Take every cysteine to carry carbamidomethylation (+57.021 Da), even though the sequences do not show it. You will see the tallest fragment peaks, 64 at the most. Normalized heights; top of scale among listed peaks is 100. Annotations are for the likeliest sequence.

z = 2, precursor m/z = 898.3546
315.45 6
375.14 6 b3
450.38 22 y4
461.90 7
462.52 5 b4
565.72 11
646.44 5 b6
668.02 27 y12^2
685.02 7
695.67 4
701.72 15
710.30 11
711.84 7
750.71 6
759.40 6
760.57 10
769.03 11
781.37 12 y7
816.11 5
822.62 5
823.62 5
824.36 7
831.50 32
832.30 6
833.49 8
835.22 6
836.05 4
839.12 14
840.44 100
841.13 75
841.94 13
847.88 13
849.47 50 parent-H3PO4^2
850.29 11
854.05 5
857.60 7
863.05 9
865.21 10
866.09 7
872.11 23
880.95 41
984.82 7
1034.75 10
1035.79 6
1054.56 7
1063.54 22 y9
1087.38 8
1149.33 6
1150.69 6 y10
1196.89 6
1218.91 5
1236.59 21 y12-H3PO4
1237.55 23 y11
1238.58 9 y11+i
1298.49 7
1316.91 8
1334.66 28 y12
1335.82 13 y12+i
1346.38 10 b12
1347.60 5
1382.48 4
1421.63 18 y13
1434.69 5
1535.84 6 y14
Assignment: IFNSPSSS(ph)DSEDSSTR, fair; or IFNSPSS(ph)SDSEDSSTR, speculative; or IFNSPSSSDS(ph)EDSSTR, speculative

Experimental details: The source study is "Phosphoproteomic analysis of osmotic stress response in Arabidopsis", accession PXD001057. In terms of species, the sample is from Arabidopsis thaliana. Sample details: strain: Columbia-0; genotype: wild type; time: 10 d growth, 5 min treatment; medium: modified Murashige and Skoog liquid medium with 1% sucrose; extract: soluble fraction, phosphopeptides enriched by TiO2; fraction: SCX fraction 5. Spectra were acquired on LTQ Orbitrap. MS2 resolution: low (0.5 m/z tolerance).